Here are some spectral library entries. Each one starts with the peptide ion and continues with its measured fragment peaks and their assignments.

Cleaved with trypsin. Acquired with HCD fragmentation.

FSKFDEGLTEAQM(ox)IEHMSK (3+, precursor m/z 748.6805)
110.072	360	imm H
120.081	605	imm F
129.102	999	y1-H2O
130.087	154	y1-NH3
136.076	235	?
143.118	67	int(GL-CO)
147.113	245	y1
171.114	66	int(GL)
175.119	183	?
187.071	61	int(EG)
207.112	122	a2
209.104	60	?
215.140	69	int(LT)
216.134	183	y2-H2O
225.776	66	?
231.098	93	int(TE)
234.146	150	y2
235.109	91	b2
244.167	61	?
251.150	59	?
269.109	57	int(HM)
299.139	68	?
302.100	82	int(DEG)
363.203	71	b3
365.187	147	y3
407.229	69	?
501.729	55	y8-NH3²⁺
502.242	237	y4
504.247	95	b9-H2O²⁺
510.264	74	b4
534.258	56	?
536.281	62	?
607.360	91	?
613.280	60	b11²⁺
625.302	65	b5
631.287	193	y5
635.357	170	?
649.369	200	?
690.345	72	?
717.360	63	?
720.438	60	?
744.372	117	y6
793.348	65	b7-H2O
806.423	53	?
811.372	128	b7
827.414	171	y7-CH4SO
891.413	140	y7
918.448	55	?
924.454	110	b8
935.455	71	?
938.455	100	?
955.465	64	y8-CH4SO
1002.445	73	y8-NH3
1007.482	75	b9-H2O
1019.469	86	y8
1025.487	60	b9
1026.502	103	y9-CH4SO
1082.523	76	?
1083.532	80	?
1090.502	113	y9
1155.540	69	?
1219.542	58	y10
1256.595	68	y11-CH4SO
1320.596	81	y11
Probability correct: 99%

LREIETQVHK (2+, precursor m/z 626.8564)
110.072	999	imm H
129.102	130	y1-H2O
130.086	79	y1-NH3
136.076	35	?
138.067	24	?
147.113	140	y1
156.077	158	?
166.061	25	?
175.119	32	?
209.141	30	?
212.102	19	int(TQ-H2O)
225.761	31	?
225.790	29	?
230.115	21	int(TQ)
235.120	20	?
237.123	123	?
248.152	30	?
253.167	75	b2-NH3
266.162	218	y2-H2O
270.194	39	b2
284.173	351	y2
362.701	20	b6-H2O²⁺
380.223	21	?
382.211	40	b3-NH3
383.242	44	y3
399.233	24	b3
426.731	31	b7-H2O²⁺
435.741	19	b7²⁺
512.318	26	b4
539.806	57	?
553.799	89	b9²⁺
562.810	215	?
563.803	28	?
577.957	38	?
578.286	24	?
597.969	49	?
598.302	43	?
607.313	19	?
612.349	22	y5
617.849	140	precursor-H2O²⁺
618.839	51	?
641.365	107	b5
691.375	41	?
714.422	20	a6
741.391	23	y6
742.409	78	b6
759.438	25	?
819.430	24	?
826.452	40	?
842.468	87	?
852.461	24	b7-H2O
870.471	409	b7
870.676	26	?
925.525	22	?
933.495	25	?
941.544	680	a8
952.525	22	b8-NH3
965.498	21	y8-H2O
969.538	560	b8
983.524	38	y8
990.503	123	?
1078.604	22	a9
1106.593	55	b9
1124.615	25	?
Probability correct: 99%